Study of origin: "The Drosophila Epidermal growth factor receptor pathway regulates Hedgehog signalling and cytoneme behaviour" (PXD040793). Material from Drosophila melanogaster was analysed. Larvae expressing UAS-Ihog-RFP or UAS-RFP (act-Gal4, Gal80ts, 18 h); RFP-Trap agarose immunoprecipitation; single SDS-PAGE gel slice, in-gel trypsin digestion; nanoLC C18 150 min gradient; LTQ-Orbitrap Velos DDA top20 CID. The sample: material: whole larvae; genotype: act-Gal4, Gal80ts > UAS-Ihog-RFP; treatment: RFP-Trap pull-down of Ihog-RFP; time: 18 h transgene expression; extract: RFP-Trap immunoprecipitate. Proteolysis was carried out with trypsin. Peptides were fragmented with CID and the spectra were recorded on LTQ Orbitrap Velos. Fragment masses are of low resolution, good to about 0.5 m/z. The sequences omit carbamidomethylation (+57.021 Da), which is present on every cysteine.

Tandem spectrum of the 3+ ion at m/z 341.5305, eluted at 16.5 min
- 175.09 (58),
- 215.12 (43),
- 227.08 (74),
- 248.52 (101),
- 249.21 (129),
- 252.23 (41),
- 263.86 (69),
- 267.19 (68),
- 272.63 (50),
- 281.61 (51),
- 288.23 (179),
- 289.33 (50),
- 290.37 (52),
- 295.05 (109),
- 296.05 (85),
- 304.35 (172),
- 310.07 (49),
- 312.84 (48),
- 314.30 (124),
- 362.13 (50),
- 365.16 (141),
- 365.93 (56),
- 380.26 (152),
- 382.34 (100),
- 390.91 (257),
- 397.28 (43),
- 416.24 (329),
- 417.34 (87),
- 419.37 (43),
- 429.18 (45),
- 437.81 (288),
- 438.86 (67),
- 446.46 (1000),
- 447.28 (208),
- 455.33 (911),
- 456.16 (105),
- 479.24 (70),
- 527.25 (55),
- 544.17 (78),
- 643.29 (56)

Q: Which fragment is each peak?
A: 446.46 (y7-H2O^2), 455.33 (y7^2), 416.24 (y3), 390.91 (y6^2), 288.23 (y2), 304.35 (b5^2), 380.26 (b3), 417.34 (y3 iso1), 479.24 (b4), 175.09 (y1), 643.29 (y5), 527.25 (y4-NH3), 272.63 (y4^2), 362.13 (b3-H2O), 215.12 (a2)

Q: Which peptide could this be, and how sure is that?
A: LEHVQQLR
Conf.: confident
Competing matches: -

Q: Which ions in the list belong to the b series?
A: b3, b4 and b5.

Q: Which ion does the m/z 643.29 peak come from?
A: m/z 643.29 is identified as y5, representing the last 5 residues (VQQLR), charge 1+.

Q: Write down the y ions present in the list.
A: y1, y2, y3, y4, y5, y6 and y7.